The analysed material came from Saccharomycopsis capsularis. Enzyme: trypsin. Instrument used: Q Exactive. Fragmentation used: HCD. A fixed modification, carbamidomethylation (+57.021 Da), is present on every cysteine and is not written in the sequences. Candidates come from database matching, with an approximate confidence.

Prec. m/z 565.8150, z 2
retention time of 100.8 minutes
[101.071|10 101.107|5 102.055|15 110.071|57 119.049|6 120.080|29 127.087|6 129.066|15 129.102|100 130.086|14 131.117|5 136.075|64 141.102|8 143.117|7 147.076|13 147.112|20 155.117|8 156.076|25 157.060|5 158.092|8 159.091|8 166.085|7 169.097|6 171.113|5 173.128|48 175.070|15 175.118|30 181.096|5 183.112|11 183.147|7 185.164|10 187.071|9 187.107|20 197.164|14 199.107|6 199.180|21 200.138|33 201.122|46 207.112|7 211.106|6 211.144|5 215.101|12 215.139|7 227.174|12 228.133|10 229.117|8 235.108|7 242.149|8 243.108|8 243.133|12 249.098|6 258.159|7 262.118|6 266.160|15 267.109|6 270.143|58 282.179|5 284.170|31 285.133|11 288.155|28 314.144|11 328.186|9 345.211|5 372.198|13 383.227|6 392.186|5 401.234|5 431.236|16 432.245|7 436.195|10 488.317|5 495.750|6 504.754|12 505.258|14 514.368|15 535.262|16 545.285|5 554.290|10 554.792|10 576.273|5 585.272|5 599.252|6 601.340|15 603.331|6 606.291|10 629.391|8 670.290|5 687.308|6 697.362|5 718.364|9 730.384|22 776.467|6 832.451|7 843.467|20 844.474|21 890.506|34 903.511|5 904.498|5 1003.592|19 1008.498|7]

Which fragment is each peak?
101.107 Imm-K | 102.055 Imm-E | 110.071 Imm-H | 120.080 Imm-F | 129.102 y1-H2O+ | 130.086 y1-NH3+ | 147.076 a2+ | 147.112 y1+ | 157.060 b2-H2O+ | 175.070 b2+ | 266.160 y2-H2O+ | 270.143 b3-H2O+ | 284.170 y2+ | 288.155 b3+ | 383.227 b4-H2O+ | 401.234 b4+ | 431.236 y3+ | 601.340 y5+ | 730.384 y6+ | 843.467 y7+ | 844.474 y7+ isotope

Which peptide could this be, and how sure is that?
SSILEAVFHK (confident, 99%)